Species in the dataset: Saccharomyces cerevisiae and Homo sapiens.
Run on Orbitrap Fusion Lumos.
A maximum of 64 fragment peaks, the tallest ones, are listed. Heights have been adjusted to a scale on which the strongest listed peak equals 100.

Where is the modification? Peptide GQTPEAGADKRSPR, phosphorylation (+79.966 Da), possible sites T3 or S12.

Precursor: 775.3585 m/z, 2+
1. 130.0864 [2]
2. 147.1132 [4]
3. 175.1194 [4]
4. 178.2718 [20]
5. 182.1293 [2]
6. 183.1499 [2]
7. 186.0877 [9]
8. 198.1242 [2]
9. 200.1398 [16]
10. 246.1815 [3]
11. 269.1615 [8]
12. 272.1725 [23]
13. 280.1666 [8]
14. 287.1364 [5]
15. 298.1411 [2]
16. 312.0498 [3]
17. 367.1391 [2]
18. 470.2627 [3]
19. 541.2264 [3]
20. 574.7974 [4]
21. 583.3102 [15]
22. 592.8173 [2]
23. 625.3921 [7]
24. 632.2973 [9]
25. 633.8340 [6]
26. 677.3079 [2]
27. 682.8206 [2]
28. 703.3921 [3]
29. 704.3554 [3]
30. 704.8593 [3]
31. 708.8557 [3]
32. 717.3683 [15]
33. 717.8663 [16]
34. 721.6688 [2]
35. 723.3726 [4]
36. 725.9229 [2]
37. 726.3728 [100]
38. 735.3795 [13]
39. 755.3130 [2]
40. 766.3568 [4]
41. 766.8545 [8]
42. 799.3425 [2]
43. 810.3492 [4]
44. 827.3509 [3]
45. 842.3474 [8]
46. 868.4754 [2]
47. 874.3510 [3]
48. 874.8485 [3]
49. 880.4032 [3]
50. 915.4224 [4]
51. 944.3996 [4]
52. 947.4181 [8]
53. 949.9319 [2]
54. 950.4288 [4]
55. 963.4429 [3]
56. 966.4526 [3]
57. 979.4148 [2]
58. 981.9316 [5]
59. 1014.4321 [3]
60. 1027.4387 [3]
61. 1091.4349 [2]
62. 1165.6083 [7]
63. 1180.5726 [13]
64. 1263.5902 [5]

Take b3+ at 287.1364, y11++ at 632.2973 and y11+ at 1263.5902: this evidence fits S12 and not T3. The modification resides on S12; written in full, GQTPEAGADKRS[Phospho]PR.

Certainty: high, 99%
Matched peaks: {"y1+": 175.12, "y2+": 272.17, "y5+": 723.37, "y8+": 966.45, "y11+": 1263.59, "y11++": 632.30, "y12++": 682.82, "b2+": 186.09, "b3+": 287.14, "b9+": 827.35, "y5-H3PO4+": 625.39, "y8-H3PO4+": 868.48, "y9-H3PO4++": 470.26, "y11-H3PO4+": 1165.61, "y11-H3PO4++": 583.31, "y12-H3PO4++": 633.83, "b12-H3PO4+": 1180.57, "p-H3PO4++": 726.37, "p-H2O++": 766.36, "p-NH3++": 766.85, "int(PEA)": 298.14, "int(PEAGAD)": 541.23}